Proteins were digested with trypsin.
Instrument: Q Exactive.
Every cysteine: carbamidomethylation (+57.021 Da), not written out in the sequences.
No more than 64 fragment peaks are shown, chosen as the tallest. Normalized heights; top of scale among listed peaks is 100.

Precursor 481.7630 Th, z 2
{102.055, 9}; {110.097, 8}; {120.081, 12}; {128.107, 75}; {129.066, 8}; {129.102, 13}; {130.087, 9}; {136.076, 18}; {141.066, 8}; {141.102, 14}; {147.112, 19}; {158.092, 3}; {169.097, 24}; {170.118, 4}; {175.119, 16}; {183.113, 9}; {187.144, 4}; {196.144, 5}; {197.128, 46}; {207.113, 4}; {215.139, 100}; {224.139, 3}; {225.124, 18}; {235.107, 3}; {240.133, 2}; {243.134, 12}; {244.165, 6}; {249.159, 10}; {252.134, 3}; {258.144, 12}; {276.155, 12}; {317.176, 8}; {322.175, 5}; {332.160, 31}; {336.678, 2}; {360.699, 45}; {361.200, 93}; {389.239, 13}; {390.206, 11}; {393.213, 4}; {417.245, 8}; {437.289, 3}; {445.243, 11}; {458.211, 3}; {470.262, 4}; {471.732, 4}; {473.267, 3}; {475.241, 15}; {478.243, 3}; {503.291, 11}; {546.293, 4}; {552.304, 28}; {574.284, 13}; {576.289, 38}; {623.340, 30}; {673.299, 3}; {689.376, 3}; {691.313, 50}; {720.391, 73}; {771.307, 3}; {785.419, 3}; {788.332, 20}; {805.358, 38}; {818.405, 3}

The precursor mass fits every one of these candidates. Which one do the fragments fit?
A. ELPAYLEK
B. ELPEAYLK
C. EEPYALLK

Select A (ELPAYLEK).

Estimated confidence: almost certain, 99%
Ion assignments: a1 102.055, y1-18 129.102, y1-17 130.087, imm. Y 136.076, y1 147.112, a2 215.139, b2-18 225.124, b2 243.134, y2-18 258.144, y2 276.155, b3-18 322.175, internal PAY 332.160, y6^2+ 360.699, y3 389.239, b4-18 393.213, y7^2+ 417.245, internal LPAY 445.243, a5 546.293, y4 552.304, b5 574.284, y5 623.340, y6 720.391